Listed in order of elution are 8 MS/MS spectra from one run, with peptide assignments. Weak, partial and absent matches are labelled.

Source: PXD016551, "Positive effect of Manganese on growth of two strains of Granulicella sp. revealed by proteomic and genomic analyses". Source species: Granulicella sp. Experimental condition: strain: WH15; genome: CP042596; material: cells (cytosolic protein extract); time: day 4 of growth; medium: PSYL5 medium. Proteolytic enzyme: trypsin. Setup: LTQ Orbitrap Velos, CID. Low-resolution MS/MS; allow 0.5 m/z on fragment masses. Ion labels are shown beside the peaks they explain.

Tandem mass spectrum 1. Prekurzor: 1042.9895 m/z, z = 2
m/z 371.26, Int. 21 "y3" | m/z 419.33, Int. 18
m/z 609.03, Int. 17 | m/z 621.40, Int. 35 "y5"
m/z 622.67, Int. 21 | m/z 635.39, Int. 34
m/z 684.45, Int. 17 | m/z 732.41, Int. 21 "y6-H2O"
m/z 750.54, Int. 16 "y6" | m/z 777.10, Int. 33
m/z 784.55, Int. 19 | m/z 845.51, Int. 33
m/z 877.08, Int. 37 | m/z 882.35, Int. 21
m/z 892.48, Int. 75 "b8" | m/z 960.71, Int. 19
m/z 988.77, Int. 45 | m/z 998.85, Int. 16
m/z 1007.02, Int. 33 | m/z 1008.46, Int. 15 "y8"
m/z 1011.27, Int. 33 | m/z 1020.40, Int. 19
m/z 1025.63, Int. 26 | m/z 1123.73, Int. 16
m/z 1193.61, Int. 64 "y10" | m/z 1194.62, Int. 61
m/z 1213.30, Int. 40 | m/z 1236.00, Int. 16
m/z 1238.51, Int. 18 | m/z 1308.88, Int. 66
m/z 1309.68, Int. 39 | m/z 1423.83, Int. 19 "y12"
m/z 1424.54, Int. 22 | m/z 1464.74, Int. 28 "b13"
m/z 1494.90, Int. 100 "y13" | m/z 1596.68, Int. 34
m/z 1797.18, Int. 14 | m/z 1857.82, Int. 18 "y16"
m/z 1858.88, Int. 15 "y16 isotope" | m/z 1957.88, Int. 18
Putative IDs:
#1 KVYVTADN[Deamidated]GQEEEYSVPR 98%
Mods: deamidation on N8
Chemical formula: C90H137N23O34
Share of listed intensity explained: 35%

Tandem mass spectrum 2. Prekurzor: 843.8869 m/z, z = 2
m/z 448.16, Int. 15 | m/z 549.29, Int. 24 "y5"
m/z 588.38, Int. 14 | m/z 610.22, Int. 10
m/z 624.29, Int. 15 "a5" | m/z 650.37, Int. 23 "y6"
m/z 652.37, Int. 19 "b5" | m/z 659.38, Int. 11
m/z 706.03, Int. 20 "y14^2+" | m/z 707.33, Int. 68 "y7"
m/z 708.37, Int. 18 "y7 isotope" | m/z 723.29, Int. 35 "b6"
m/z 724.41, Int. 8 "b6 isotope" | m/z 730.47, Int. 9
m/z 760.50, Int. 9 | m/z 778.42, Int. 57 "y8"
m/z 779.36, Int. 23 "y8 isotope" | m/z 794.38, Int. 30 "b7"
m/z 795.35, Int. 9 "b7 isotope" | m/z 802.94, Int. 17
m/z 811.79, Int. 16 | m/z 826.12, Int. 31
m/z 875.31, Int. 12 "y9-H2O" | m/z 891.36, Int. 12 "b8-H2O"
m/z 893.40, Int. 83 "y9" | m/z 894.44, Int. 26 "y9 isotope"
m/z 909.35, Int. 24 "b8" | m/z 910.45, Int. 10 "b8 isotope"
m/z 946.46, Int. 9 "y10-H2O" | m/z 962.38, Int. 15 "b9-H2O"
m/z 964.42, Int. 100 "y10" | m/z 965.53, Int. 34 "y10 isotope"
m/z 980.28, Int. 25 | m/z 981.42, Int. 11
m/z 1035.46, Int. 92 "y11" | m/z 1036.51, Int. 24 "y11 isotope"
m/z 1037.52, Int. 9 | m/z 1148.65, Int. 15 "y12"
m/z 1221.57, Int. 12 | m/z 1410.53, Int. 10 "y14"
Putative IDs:
#1 LYDM[Oxidation]LAADAGTSSE[Methyl]GR 70%

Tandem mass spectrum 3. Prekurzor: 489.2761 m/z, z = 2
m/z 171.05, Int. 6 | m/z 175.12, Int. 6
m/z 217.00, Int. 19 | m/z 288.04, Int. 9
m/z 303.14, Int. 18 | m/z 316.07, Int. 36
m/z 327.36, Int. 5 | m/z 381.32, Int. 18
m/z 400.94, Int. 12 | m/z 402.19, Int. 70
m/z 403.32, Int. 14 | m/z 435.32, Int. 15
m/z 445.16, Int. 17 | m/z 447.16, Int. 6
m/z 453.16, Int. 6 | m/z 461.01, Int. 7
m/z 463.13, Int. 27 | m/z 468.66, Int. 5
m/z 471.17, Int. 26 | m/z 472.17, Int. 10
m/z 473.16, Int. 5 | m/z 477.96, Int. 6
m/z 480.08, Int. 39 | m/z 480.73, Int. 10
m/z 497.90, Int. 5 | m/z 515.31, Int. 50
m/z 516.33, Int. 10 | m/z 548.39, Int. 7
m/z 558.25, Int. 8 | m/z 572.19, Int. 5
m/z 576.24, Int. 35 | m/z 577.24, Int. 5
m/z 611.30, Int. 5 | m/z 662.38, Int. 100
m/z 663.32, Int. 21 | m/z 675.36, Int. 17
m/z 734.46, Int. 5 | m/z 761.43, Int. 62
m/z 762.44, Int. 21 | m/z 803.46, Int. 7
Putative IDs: no confident match

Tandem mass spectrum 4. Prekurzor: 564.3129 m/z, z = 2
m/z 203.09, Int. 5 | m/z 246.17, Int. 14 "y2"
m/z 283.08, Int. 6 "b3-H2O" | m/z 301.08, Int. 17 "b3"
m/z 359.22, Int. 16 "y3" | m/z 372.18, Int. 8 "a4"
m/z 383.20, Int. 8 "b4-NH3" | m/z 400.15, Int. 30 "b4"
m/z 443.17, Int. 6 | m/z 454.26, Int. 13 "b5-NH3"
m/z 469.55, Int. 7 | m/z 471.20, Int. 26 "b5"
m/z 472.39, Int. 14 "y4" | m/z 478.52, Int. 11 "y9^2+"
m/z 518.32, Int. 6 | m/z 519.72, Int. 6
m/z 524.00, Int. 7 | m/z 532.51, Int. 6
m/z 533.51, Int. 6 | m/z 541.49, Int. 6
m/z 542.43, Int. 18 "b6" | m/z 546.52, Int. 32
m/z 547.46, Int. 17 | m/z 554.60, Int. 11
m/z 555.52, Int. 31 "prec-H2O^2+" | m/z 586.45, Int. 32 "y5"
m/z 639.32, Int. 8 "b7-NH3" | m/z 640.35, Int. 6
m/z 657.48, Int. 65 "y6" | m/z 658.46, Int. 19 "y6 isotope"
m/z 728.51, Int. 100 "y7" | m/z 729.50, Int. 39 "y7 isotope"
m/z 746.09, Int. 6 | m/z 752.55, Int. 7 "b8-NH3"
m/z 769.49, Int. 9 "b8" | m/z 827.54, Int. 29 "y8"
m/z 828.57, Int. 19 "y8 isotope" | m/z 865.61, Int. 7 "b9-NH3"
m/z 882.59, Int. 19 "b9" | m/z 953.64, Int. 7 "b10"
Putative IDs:
#1 N[Deamidated]GQVAANILAR 98%
Mods: deamidation on N1
Chemical formula: C47H82N16O16
Share of listed intensity explained: 82%

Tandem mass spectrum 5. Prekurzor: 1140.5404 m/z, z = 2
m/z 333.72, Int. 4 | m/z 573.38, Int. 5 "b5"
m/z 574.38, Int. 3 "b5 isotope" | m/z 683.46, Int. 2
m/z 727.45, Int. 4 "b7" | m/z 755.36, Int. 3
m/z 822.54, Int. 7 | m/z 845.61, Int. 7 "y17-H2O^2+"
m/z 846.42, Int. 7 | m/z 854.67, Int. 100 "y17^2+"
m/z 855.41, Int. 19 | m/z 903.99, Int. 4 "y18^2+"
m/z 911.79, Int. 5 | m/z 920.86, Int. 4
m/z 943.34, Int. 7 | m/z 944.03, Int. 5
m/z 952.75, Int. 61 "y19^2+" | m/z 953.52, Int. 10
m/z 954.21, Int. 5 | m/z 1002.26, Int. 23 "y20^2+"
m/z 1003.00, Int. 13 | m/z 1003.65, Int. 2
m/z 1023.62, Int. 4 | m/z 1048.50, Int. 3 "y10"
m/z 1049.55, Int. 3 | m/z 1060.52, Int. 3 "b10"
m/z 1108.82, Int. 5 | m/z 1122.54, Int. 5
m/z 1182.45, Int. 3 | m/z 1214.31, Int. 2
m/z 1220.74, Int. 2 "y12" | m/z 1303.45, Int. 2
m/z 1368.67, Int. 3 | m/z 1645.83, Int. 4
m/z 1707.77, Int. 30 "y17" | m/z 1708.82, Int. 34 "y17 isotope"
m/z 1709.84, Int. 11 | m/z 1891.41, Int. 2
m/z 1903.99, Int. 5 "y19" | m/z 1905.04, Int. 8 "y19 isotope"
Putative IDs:
#1 YNVPVPGGEM[Oxidation]ATTLEQ[Deamidated]ADTAAK 75%

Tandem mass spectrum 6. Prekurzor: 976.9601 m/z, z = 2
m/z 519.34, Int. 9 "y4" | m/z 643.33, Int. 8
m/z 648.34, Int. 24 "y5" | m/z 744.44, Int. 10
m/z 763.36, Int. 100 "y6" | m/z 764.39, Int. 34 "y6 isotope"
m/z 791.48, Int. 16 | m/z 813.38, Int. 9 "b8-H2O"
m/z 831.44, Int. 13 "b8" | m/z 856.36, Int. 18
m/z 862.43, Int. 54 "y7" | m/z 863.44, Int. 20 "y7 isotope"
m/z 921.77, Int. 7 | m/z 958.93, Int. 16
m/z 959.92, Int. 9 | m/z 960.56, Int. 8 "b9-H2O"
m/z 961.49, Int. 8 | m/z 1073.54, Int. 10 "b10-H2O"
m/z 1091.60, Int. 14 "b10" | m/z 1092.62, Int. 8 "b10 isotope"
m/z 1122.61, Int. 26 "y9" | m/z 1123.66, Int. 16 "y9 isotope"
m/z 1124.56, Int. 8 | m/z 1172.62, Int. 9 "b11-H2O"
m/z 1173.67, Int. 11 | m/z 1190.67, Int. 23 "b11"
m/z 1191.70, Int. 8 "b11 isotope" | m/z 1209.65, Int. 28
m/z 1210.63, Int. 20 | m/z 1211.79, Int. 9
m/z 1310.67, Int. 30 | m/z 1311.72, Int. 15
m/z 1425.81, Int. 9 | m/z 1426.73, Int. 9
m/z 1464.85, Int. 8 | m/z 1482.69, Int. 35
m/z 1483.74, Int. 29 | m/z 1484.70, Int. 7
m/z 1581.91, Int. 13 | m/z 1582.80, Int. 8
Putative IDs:
#1 VEEVGDTTFLVDQ[Deamidated]QTDR 70%
#2 VEEVGDTTFLVDQQ[Deamidated]TDR 15%
The peaks do not settle the modification site.

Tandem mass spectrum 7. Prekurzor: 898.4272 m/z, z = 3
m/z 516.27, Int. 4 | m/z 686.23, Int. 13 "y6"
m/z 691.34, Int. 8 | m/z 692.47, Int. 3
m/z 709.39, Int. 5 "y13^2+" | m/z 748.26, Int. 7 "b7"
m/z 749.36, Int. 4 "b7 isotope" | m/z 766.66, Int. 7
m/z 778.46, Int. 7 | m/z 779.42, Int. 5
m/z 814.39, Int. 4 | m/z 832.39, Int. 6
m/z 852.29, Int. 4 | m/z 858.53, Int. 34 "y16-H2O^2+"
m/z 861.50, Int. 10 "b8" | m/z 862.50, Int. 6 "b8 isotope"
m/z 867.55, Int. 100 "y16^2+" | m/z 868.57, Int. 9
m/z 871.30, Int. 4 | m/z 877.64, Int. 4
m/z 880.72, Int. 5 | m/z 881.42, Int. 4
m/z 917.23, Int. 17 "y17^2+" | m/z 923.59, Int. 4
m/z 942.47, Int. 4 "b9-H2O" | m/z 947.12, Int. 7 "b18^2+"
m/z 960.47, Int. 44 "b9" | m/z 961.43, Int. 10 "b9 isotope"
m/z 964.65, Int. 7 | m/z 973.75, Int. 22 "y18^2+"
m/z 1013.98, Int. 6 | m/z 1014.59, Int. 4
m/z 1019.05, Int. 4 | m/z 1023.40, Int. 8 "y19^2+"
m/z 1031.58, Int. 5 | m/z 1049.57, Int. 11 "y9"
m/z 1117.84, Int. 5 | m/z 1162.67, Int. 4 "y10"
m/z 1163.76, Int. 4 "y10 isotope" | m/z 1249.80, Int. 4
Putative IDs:
#1 AEGYEVVLVNSN[Deamidated]PASIM[Oxidation]TDPEVADR 55%
#2 AEGYEVVLVN[Deamidated]SNPASIM[Oxidation]TDPEVADR 30%
The peaks do not settle the modification site.

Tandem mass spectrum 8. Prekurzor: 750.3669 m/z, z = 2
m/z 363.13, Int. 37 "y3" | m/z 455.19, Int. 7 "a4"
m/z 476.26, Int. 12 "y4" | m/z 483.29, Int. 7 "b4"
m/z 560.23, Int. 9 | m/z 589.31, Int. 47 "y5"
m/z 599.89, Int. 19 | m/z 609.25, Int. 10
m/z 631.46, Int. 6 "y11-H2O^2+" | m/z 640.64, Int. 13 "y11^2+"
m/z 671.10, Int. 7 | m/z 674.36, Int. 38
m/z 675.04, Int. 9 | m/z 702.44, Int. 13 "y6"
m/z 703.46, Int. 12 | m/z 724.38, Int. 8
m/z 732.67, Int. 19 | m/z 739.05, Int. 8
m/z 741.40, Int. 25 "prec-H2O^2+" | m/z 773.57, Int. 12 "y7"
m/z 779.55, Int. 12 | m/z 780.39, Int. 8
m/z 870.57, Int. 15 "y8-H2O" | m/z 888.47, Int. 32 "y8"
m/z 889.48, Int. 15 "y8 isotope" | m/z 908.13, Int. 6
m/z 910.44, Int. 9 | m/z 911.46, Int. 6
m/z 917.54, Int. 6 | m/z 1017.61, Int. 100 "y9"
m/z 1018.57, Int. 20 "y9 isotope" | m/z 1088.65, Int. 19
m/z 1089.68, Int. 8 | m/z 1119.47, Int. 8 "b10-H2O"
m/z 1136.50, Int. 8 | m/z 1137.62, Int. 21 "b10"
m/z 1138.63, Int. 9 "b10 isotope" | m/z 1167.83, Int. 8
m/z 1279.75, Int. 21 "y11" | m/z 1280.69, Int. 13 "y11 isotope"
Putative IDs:
#1 GYN[Deamidated]FEDAILISEK 95%
Mods: deamidation on N3
Chemical formula: C68H102N14O24
Share of listed intensity explained: 65%